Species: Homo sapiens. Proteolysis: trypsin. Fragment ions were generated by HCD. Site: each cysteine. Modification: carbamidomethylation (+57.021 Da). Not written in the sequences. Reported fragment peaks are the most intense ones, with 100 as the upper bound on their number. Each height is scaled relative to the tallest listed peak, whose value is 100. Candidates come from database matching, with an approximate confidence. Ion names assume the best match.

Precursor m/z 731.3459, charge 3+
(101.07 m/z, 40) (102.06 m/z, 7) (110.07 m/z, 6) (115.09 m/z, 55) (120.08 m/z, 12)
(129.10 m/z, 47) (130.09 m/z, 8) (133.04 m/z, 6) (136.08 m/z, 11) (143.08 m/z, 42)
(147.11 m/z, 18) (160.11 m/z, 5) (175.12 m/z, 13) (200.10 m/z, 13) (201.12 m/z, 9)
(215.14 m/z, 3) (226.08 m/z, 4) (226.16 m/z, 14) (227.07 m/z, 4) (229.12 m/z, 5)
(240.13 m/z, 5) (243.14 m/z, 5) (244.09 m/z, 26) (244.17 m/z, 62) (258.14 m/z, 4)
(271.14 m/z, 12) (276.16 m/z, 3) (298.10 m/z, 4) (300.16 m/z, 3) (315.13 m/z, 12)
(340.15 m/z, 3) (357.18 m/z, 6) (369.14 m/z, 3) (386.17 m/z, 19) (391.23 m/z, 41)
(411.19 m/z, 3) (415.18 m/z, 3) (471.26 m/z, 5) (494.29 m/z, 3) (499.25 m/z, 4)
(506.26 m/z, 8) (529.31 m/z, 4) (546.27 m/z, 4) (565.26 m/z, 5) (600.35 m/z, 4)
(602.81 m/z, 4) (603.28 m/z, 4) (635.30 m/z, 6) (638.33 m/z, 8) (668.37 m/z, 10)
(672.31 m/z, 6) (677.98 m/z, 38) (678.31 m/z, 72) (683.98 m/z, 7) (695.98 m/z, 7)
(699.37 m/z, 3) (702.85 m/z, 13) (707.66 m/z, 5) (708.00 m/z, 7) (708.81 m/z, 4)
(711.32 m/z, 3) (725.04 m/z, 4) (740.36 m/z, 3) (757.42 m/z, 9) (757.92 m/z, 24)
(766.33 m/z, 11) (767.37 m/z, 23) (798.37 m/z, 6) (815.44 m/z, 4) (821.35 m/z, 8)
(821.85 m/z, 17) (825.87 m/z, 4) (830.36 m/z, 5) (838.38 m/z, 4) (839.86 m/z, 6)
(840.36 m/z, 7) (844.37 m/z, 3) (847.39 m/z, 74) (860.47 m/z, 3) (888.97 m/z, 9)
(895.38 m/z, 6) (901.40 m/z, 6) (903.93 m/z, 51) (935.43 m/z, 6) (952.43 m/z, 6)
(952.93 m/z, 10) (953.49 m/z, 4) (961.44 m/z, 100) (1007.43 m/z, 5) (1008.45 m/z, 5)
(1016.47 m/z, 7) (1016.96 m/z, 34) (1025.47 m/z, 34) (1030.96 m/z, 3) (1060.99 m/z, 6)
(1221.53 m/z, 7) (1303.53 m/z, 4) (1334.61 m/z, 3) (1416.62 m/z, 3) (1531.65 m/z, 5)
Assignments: imm Q 101.07, imm E 102.06, imm H 110.07, a_2 115.09, imm F 120.08, y_1-H2O 129.10, y_1-NH3 130.09, imm C(cam) 133.04, imm Y 136.08, b_2 143.08, y_1 147.11, internal-AQ 200.10, internal-DL-CO 201.12, y_2-H2O 226.16, internal-DL 229.12, a_3 243.14, internal-QD 244.09, y_2 244.17, b_3 271.14, internal-AQD 315.13, internal-QDL 357.18, b_4-NH3 369.14, b_4 386.17, y_3 391.23, a_5 471.26, b_5 499.25, y_4 506.26, y_8 2+ 546.27, y_9 2+ 602.81, y_5 635.30, y_10 2+ 638.33, y_16 3+ 683.98, y_11 2+ 702.85, y_17 3+ 707.66, y_17 3+ iso1 708.00, y_12 2+ 767.37, y_6 798.37, y_13-H2O 2+ 838.38, y_13 2+ 847.39, b_15 2+ 901.40, y_14 2+ 903.93, y_7 935.43, y_15-H2O 2+ 952.43, y_15-NH3 2+ 952.93, y_15 2+ 961.44, y_16-H2O 2+ 1016.47, y_16-NH3 2+ 1016.96, y_16 2+ 1025.47, y_17 2+ 1060.99
Best hit: AAQDLCEEALRHYEDFPK
Conf.: 0.99
Alternatives: none
Molecular formula: C95H142N26O32S
Precursor error: +7.0 ppm
Explained intensity: 71%
Protein: Pre-mRNA-processing factor 6 (PRPF6, O94906)
Protein positions: 693-710
Protein's organism: Homo sapiens
Stretches of unproven order: none